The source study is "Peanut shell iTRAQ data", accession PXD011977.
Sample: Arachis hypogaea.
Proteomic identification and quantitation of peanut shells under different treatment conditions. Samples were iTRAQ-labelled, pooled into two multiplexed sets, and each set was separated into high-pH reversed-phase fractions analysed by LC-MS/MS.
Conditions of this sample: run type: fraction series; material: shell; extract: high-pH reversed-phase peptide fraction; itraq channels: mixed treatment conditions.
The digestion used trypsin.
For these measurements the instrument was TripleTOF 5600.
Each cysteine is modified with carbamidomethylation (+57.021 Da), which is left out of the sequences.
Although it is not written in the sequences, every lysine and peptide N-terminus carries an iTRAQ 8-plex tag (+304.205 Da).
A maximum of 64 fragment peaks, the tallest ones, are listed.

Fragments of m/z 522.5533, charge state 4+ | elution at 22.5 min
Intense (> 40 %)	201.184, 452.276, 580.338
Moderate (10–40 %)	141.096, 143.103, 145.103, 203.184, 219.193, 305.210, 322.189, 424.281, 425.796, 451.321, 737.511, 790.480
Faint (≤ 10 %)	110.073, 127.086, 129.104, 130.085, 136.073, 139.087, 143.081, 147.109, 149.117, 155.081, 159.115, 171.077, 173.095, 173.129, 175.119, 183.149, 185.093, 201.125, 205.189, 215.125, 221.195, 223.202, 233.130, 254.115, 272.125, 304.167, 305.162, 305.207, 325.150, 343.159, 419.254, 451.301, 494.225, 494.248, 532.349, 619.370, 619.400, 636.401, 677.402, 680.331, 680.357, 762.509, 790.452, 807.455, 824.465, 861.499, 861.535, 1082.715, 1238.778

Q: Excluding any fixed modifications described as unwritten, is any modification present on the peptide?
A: None to report.

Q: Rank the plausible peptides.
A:
1. FAGPLATTSISTNAK (99%)

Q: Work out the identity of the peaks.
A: 580.338: b_3, 452.276: b_1, 451.321: y_1, 305.210: tag ion, 790.480: b_5, 424.281: a_1, 677.402: b_4, 861.499: b_6, 619.370: y_3-NH3, 636.401: y_3, 807.455: y_5-NH3, 824.465: y_5

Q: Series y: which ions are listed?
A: y1, y3 and y5.